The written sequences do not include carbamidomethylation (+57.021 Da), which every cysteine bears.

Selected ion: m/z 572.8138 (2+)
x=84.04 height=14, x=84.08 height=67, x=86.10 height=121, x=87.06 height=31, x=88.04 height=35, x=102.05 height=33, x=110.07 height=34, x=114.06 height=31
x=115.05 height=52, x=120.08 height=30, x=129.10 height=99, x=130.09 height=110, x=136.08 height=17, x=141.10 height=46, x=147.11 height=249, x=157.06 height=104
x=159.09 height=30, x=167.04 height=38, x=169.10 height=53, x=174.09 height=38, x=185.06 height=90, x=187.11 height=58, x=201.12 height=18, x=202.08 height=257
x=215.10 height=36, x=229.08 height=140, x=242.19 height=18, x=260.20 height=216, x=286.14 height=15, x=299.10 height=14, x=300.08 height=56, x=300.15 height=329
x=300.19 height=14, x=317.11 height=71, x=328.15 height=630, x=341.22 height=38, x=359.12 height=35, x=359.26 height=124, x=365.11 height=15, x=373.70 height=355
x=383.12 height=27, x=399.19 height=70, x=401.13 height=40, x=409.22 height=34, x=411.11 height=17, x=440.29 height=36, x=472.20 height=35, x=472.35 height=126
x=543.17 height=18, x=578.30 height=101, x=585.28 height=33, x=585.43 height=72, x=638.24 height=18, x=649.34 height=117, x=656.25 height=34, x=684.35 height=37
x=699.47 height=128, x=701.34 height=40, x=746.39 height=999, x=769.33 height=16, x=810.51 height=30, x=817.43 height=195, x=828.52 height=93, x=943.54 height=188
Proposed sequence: SNDENILVIK (confidence 0.99)
Elemental formula: C49H85N13O18; Monoisotopic mass: 1143.6136 Da; Mass error: -0.4 ppm; Cleavages seen: 8 of 9; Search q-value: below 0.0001; Protein match: Cystatin domain-containing protein (NEZAVI_LOCUS408, A0A9P0DY09); Location: 99-108; Species: Nezara viridula; Precursor neutral mass: 1143.613 Da
Peak labels:
84.04  immonium E-H2O
84.08  immonium K-NH3
86.10  immonium L/I
87.06  immonium N
88.04  immonium D
102.05  immonium E
129.10  y1-H2O+
130.09  y1-NH3+
147.11  y1+
174.09  a2+
185.06  b2-NH3+
202.08  b2+
242.19  y2-H2O+
260.20  y2+
299.10  b3-H2O+
300.08  b3-NH3+
317.11  b3+
341.22  internal NIL
359.12  internal NDE
359.26  y3+
440.29  internal NILV
472.20  internal DENI
472.35  y4+
543.17  b5-NH3+
585.43  y5+
656.25  b6-NH3+
699.47  y6+
769.33  b7-NH3+
810.51  y7-H2O+
828.52  y7+
943.54  y8+

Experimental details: The sample analysed here came from Nezara viridula. Conditions of this sample: material: salivary glands; sex and stage: mature female; extract: soluble protein extract, trypsin digest. Enzymatic digestion was performed using trypsin. Measurements were performed with Q Exactive Plus as the instrument.